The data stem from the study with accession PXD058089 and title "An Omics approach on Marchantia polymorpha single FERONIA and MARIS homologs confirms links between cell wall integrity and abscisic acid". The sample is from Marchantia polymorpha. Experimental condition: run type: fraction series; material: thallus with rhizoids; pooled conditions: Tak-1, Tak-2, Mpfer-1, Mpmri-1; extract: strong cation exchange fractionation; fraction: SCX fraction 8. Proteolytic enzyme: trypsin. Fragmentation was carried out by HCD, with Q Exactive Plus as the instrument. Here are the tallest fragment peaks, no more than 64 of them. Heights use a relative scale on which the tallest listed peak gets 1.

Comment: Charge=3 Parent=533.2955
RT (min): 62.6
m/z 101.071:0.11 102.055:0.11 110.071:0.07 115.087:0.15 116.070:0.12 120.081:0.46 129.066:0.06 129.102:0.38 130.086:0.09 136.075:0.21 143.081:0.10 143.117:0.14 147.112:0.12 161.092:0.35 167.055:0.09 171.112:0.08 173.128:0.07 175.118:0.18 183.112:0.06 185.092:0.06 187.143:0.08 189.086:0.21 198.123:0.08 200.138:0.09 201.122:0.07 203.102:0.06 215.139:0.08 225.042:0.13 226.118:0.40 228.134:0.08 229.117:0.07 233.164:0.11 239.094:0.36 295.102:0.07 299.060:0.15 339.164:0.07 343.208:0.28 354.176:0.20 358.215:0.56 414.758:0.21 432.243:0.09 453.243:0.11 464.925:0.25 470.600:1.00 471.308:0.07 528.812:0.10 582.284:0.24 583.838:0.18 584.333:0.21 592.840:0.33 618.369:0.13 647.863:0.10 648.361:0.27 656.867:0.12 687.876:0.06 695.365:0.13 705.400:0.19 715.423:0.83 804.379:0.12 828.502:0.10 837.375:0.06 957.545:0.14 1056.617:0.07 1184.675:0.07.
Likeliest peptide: TSPQQVEIPFKPAR, 0.99
Mods: none
Error: +1.4 ppm
Share of listed intensity explained: 70%
Bond coverage: 11 of 13
From protein: aconitate hydratase (AXG93_1409s1050, A0A176WHX0)
Measured neutral mass: 1596.865 Da
Residues whose order the peaks leave open: T1-S2, P12-A13
Fragment annotation: 470.60 (y12(3+)), 715.42 (y6), 358.22 (y6(2+)), 120.08 (imm(F)), 226.12 (int(PQ)), 161.09 (a2), 592.84 (y10(2+)), 343.21 (y3), 648.36 (y11-NH3(2+)), 582.28 (int(PQQVE)), 414.76 (y7(2+)), 189.09 (b2), 584.33 (y10-NH3(2+)), 354.18 (int(PQQ)), 705.40 (y12(2+)), 583.84 (y10-H2O(2+)), 175.12 (y1), 957.55 (y8), 695.37 (int(PQQVEI)), 618.37 (y5), 656.87 (y11(2+)), 102.06 (imm(E)), 453.24 (int(PQQV)), 101.07 (imm(Q)), 647.86 (y11-H2O(2+)), 528.81 (y9(2+)), 828.50 (y7), 200.14 (int(QV-CO)), 228.13 (int(QV)), 198.12 (int(PQ-CO)), 229.12 (int(VE)), 201.12 (int(VE-CO)), 471.31 (y4), 1184.68 (y10), 1056.62 (y9), 185.09 (int(SP))